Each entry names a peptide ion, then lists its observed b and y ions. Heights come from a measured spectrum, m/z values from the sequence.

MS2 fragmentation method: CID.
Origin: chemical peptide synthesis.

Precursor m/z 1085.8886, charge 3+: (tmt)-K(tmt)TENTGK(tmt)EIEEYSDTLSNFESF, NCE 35
409.263 14 <b3++>
466.284 14 <b4++>
516.808 14 <b5++>
587.428 29 <b1+>
723.948 87 <b7++>
730.304 29 <y6+>
788.469 145 <b8++>
817.518 29 <b3+>
843.388 203 <y7+>
845.011 101 <b9++>
909.532 999 <b10++>
931.561 29 <b4+>
944.436 174 <y8+>
974.054 261 <b11++>
1032.609 29 <b5+>
1055.585 116 <b12++>
1059.463 14 <y9+>
1089.630 29 <b6+>
1099.101 72 <b13++>
1156.615 463 <b14++>
1207.139 290 <b15++>
1263.681 536 <b16++>
1307.197 203 <b17++>
1309.558 14 <y11+>
1364.218 420 <b18++>
1437.752 145 <b19++>
1438.601 43 <y12+>
1502.274 87 <b20++>

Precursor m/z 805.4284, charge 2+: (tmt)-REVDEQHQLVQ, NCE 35
487.287 10 <y4+>
515.314 30 <b2+>
548.275 20 <y9++>
562.288 70 <b7++>
612.796 50 <y10++>
614.382 30 <b3+>
624.346 40 <y5+>
626.318 440 <b8++>
682.860 759 <b9++>
729.409 220 <b4+>
732.394 999 <b10++>
752.405 20 <y6+>
858.452 50 <b5+>
881.448 60 <y7+>
986.510 40 <b6+>
996.474 10 <y8+>
1095.543 20 <y9+>
1123.569 70 <b7+>
1251.628 10 <b8+>

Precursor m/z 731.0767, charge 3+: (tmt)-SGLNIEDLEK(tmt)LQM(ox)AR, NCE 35
617.363 749 <y8++>
779.448 250 <b10++>
835.990 250 <b11++>
900.019 250 <b12++>
958.504 999 <b7+>
1009.056 250 <b14++>

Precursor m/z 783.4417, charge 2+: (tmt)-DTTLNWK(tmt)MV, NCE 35
345.197 160 <b1+>
446.245 70 <b2+>
547.292 120 <b3+>
606.385 160 <y3+>
659.382 999 <b7++>
660.377 300 <b4+>
724.902 729 <b8++>
774.419 270 <b5+>
792.464 110 <y4+>
906.507 220 <y5+>
960.499 100 <b6+>
1019.591 110 <y6+>
1120.639 100 <y7+>
1221.686 150 <y8+>

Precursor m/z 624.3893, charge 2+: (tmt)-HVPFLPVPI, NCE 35
229.155 579 <y2+>
355.713 20 <b4++>
367.229 30 <b1+>
412.255 150 <b5++>
425.276 150 <y4+>
460.781 260 <b6++>
466.298 150 <b2+>
510.316 699 <b7++>
538.360 50 <y5+>
558.842 350 <b8++>
563.350 40 <b3+>
685.428 10 <y6+>
710.419 60 <b4+>
782.481 70 <y7+>
823.503 619 <b5+>
881.549 10 <y8+>
920.556 20 <b6+>
1019.624 999 <b7+>
1116.677 10 <b8+>

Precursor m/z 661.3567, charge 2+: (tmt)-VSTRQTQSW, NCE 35
205.097 69 <y1+>
292.129 241 <y2+>
329.239 379 <b1+>
337.213 172 <b4++>
401.243 103 <b5++>
403.201 34 <y6++>
416.271 172 <b2+>
420.188 69 <y3+>
451.766 172 <b6++>
515.796 723 <b7++>
517.318 172 <b3+>
521.235 34 <y4+>
559.312 723 <b8++>
673.419 172 <b4+>
801.478 69 <b5+>
805.395 103 <y6+>
902.526 103 <b6+>
906.443 172 <y7+>
993.475 999 <y8+>
1030.584 172 <b7+>
1117.616 69 <b8+>

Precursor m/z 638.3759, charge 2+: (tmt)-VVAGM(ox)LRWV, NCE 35
287.179 110 <y4++>
304.166 70 <y2+>
329.239 609 <b1+>
428.307 390 <b2+>
460.267 90 <y3+>
486.797 999 <b7++>
499.344 310 <b3+>
556.366 559 <b4+>
573.351 100 <y4+>
579.836 360 <b8++>
703.401 200 <b5+>
720.386 20 <y5+>
777.408 190 <y6+>
816.485 90 <b6+>
848.445 340 <y7+>
947.513 669 <y8+>
972.586 20 <b7+>

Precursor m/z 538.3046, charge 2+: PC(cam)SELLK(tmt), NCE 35
258.091 290 <b2+>
345.123 100 <b3+>
376.276 949 <y1+>
409.763 30 <y5++>
474.165 240 <b4+>
489.360 999 <y2+>
489.778 90 <y6++>
587.249 270 <b5+>
602.444 450 <y3+>
700.333 320 <b6+>
731.486 230 <y4+>
818.518 919 <y5+>
978.549 70 <y6+>

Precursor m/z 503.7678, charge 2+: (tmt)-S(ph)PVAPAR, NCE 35
175.119 110 <y1+>
343.209 220 <y3+>
397.169 539 <b1+>
414.246 200 <y4+>
494.221 250 <b2+>
513.314 20 <y5+>
593.290 180 <b3+>
610.367 999 <y6+>
664.327 240 <b4+>
832.417 60 <b6+>

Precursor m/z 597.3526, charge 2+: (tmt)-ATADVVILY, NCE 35
182.081 38 <y1+>
295.165 189 <y2+>
301.207 19 <b1+>
408.249 75 <y3+>
473.292 19 <b3+>
507.318 999 <y4+>
588.319 735 <b4+>
606.386 38 <y5+>
687.387 38 <b5+>
786.456 132 <b6+>
899.540 377 <b7+>
1012.624 113 <b8+>

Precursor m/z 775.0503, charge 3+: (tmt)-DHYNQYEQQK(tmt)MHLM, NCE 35
345.197 136 <b1+>
380.185 91 <b4++>
400.201 91 <y3+>
444.214 159 <b5++>
444.753 136 <y5++>
482.256 114 <b2+>
525.746 136 <b6++>
531.242 68 <y4+>
572.812 45 <y7++>
590.267 227 <b7++>
637.333 23 <y8++>
645.319 136 <b3+>
654.296 114 <b8++>
718.326 182 <b9++>
759.362 182 <b4+>
839.916 68 <y11++>
887.421 114 <b5+>
888.500 318 <y5+>
896.955 750 <b10++>
921.447 68 <y12++>
962.475 999 <b11++>
989.977 250 <y13++>
1016.558 68 <y6+>
1031.004 114 <b12++>
1050.484 68 <b6+>
1144.617 68 <y7+>
1179.527 114 <b7+>
1273.659 23 <y8+>
1307.585 23 <b8+>
1436.723 23 <y9+>

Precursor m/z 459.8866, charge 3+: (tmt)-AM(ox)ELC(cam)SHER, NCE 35
175.119 100 <y1+>
221.114 50 <y3++>
264.630 100 <y4++>
304.162 150 <y2+>
344.645 250 <y5++>
401.187 400 <y6++>
441.220 250 <y3+>
448.243 200 <b2+>
528.253 749 <y4+>
537.749 50 <b7++>
577.285 999 <b3+>
602.270 200 <b8++>
688.283 849 <y5+>
690.369 350 <b4+>

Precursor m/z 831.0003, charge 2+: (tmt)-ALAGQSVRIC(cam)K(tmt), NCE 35
301.207 639 <b1+>
376.276 999 <y1+>
414.291 653 <b2+>
452.784 27 <y5++>
485.328 573 <b3+>
506.809 373 <b8++>
536.306 386 <y2+>
542.350 240 <b4+>
560.329 186 <y7++>
563.351 53 <b9++>
588.840 226 <y8++>
624.358 146 <y9++>
643.366 173 <b10++>
649.390 413 <y3+>
670.409 386 <b5+>
680.900 373 <y10++>
757.441 466 <b6+>
805.492 346 <y4+>
856.509 186 <b7+>
904.560 226 <y5+>
991.592 386 <y6+>
1012.610 373 <b8+>
1119.651 186 <y7+>
1125.694 146 <b9+>
1176.672 879 <y8+>
1247.709 733 <y9+>
1285.725 373 <b10+>
1360.793 573 <y10+>